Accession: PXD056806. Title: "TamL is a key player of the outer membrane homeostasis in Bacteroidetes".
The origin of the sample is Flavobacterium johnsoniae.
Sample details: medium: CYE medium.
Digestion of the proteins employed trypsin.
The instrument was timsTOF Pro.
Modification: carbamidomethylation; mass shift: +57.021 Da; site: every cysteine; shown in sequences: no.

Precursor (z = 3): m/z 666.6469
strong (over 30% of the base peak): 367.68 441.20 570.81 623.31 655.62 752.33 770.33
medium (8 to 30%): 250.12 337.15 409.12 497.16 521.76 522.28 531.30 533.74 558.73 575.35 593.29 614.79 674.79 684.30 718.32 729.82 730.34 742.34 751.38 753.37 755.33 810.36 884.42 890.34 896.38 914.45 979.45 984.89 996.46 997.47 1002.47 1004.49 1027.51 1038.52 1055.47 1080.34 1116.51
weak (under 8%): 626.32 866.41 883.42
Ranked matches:
- KYDFESINSYQTFAER: strong, 90%
PTMs: none; Chemical formula: C90H128N22O30; Monoisotopic mass: 1996.9167 Da; Precursor error: +1.1 ppm; Matched intensity: 37%; Backbone bonds with an ion: 6 of 15; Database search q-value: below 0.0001; Measured neutral mass: 1996.919 Da
Peak labels:
  623.31 y5
  751.38 y6 +Q
  914.45 y7 +Y
  614.79 y10(2+) +INS
  770.33 b6
  883.42 b7 +I
  997.47 b8 +N
  752.33 b6-H2O
  979.45 b8-H2O
  533.74 b9-H2O(2+)
  729.82 b12-H2O(2+)
  742.34 a6